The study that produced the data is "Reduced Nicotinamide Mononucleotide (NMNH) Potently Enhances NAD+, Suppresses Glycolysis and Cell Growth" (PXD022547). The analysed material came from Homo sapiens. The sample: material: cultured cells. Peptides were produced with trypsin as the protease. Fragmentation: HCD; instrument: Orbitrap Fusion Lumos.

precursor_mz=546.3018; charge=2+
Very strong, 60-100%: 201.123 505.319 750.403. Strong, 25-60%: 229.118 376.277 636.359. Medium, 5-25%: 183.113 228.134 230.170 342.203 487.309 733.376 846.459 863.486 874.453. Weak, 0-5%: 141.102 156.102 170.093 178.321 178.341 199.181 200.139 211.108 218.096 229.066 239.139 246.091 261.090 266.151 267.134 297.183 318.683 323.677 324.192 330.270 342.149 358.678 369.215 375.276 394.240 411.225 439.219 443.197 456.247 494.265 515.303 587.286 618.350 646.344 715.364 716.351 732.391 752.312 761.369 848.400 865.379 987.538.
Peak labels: 376.277 -> y1 +K[TMT6plex]; 505.319 -> y2 +E; 636.359 -> y3 +M; 750.403 -> y4 +N; 863.486 -> y5 +L; 229.118 -> b2 +DI; 342.203 -> b3 +L; 456.247 -> b4 +N; 587.286 -> b5 +M; 487.309 -> y2-H2O; 618.350 -> y3-H2O; 732.391 -> y4-H2O; 733.376 -> y4-NH3; 846.459 -> y5-NH3; 211.108 -> b2-H2O; 324.192 -> b3-H2O; 439.219 -> b4-NH3; 201.123 -> a2; 200.139 -> internal LN-CO; 218.096 -> internal NM-CO; 228.134 -> internal LN; 246.091 -> internal NM; 261.090 -> internal ME; 230.170 -> intact tag
Sequence: DILNMEK[TMT6plex]
Probability correct: 98%
Modified residues: a TMT 6/10/11-plex tag on K7; Molecular formula: C44[13C]4H83N10[15N]O15S; Calculated monoisotopic mass: 1090.5895 Da; Precursor mass error: -0.4 ppm; Share of listed intensity explained: 87%; From protein: Carbamoyl-phosphate synthase [ammonia], mitochondrial (CPS1, P31327); Organism: Homo sapiens; Order not shown by the fragments: D1-I2